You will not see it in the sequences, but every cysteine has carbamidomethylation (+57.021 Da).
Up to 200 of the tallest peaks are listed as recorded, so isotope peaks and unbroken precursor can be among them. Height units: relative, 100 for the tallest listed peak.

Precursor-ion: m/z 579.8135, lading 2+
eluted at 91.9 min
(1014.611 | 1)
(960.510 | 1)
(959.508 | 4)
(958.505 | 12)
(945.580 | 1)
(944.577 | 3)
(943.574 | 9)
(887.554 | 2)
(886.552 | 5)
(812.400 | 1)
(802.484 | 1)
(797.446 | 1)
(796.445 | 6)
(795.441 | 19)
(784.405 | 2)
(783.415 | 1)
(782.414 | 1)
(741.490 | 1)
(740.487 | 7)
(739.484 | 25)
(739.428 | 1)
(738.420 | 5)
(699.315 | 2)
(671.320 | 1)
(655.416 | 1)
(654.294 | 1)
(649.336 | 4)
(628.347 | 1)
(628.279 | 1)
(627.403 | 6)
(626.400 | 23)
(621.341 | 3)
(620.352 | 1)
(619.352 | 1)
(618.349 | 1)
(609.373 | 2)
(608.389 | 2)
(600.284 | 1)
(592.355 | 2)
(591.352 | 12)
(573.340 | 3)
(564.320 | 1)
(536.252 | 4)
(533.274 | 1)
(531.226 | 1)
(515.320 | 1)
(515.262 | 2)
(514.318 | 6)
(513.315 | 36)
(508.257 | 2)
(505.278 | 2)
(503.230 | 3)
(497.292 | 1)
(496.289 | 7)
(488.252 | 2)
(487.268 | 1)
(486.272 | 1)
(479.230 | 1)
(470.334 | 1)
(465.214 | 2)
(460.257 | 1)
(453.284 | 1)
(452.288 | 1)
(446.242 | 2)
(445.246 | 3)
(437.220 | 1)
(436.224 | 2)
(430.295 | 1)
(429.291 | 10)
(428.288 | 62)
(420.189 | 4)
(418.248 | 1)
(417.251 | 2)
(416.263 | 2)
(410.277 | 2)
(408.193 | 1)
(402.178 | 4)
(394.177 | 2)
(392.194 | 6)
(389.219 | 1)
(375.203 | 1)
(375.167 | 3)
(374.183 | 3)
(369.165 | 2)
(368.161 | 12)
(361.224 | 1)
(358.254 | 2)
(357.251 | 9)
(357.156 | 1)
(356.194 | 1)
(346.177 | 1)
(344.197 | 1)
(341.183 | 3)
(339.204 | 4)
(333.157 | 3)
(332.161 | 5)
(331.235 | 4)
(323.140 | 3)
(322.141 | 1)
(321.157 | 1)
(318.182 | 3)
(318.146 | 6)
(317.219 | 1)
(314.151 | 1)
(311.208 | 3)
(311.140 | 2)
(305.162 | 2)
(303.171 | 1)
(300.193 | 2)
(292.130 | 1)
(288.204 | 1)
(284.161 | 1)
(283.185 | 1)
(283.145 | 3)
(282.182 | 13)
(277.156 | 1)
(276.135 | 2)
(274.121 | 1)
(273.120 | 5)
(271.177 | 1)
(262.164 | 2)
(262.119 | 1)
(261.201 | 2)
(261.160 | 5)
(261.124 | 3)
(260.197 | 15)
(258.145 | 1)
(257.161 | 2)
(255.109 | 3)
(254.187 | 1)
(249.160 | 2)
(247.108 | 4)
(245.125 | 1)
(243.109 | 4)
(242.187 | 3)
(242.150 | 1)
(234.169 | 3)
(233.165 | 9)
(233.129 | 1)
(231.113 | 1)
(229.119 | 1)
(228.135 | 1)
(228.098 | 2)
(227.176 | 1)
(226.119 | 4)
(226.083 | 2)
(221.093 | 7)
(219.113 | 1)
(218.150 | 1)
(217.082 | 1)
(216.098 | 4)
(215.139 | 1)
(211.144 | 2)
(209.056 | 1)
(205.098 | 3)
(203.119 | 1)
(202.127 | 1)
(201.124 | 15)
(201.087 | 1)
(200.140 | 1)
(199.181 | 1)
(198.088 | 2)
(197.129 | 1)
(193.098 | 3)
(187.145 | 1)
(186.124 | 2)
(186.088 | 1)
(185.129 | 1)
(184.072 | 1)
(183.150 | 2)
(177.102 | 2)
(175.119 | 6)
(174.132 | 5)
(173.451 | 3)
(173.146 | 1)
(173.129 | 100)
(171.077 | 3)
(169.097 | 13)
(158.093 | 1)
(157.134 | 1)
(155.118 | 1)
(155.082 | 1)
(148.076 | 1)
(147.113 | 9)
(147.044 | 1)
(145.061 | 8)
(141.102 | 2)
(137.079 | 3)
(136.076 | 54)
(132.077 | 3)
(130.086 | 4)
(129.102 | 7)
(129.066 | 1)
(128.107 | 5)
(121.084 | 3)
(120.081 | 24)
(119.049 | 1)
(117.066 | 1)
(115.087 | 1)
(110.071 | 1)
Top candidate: SIYGFYPALK
Match confidence: 99%
Monoisotopic mass: 1157.6121 Da
Precursor mass error: +0.3 ppm
Share of listed intensity explained: 55%
Species: Fusobacterium nucleatum
Neutral mass: 1157.612 Da
Residues the ladder does not order: S1-I2
Fragment matches: 147.113 y1, 260.197 y2, 331.235 y3, 428.288 y4, 591.352 y5, 738.420 y6, 795.441 y7, 958.505 y8, 201.124 b2, 129.102 y1-H2O, 130.086 y1-NH3, 242.187 y2-H2O, 410.277 y4-H2O, 346.177 b3-H2O, 173.129 a2, 141.102 internal-PA-CO, 157.134 internal-AL-CO, 169.097 internal-PA, 177.102 internal-GF-CO, 185.129 internal-AL, 193.098 internal-YG-CO, 205.098 internal-GF, 221.093 internal-YG, 233.129 internal-YP-CO, 249.160 internal-IY-CO, 261.124 internal-YP, 277.156 internal-IY, 282.182 internal-PAL, 283.145 internal-FY-CO, 311.140 internal-FY, 332.161 internal-YPA, 368.161 internal-YGF, 408.193 internal-FYP, 445.246 internal-YPAL, 465.214 internal-GFYP, 479.230 internal-FYPA, 531.226 internal-YGFY, 120.081 Imm-F, 136.076 Imm-Y, 121.084 Imm-F iso1, 137.079 Imm-Y iso1, 174.132 a2 iso1, 202.127 b2 iso1, 261.201 y2 iso1, 283.185 internal-PAL iso1, 369.165 internal-YGF iso1, 429.291 y4 iso1, 430.295 y4 iso2, 592.355 y5 iso1, 739.428 y6 iso1, 796.445 y7 iso1, 797.446 y7 iso2, 959.508 y8 iso1, 960.510 y8 iso2

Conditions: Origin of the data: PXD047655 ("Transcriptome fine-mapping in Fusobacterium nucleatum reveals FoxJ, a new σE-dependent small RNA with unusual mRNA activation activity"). Source species: Fusobacterium nucleatum subsp. nucleatum ATCC 23726. Experimental condition: strain: ATCC 23726; material: cells; genome: NZ_CP028109.1. Cleavage enzyme: trypsin. Data were collected with HCD fragmentation on Orbitrap Fusion.